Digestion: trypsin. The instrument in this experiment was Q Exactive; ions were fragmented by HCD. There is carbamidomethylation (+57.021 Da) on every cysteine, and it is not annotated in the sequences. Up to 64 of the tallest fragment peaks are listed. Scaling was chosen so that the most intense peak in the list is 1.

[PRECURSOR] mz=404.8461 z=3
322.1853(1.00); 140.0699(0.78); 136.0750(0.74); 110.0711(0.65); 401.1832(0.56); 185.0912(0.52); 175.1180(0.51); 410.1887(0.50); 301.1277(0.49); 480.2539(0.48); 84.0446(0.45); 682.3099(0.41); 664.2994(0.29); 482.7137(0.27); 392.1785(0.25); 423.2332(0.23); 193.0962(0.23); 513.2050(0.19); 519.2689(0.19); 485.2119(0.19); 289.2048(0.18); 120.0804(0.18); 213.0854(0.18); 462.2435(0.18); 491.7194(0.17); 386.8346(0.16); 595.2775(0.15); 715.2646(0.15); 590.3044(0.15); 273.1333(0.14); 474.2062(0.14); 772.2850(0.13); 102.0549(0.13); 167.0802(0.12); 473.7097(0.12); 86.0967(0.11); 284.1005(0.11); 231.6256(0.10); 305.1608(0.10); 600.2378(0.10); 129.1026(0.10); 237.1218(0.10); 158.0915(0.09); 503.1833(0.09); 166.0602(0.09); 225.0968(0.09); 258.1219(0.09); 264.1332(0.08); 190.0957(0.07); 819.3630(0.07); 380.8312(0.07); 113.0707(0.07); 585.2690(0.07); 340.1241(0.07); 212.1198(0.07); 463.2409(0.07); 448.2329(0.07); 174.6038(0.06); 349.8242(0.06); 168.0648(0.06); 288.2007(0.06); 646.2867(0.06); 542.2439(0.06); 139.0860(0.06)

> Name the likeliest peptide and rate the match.
  ETYHSDGTFR: confident

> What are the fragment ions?
84.0446 Imm-E-18
102.0549 a1
110.0711 Imm-H
120.0804 Imm-F
136.0750 Imm-Y
158.0915 y1-17
175.1180 y1
212.1198 y3^2+
213.0854 b2-18
225.0968 HS internal
231.6256 y4-18^2+
273.1333 YH-28 internal
301.1277 YH internal
305.1608 y2-17
322.1853 y2
340.1241 HSD internal
401.1832 y7-18^2+
410.1887 y7^2+
423.2332 y3
462.2435 y4-18
480.2539 y4
482.7137 y8-18^2+
491.7194 y8^2+
503.1833 YHSD internal
513.2050 b4-18
542.2439 y9^2+
595.2775 y5
600.2378 b5-18
664.2994 y6-18
682.3099 y6
715.2646 b6-18
772.2850 b7-18
819.3630 y7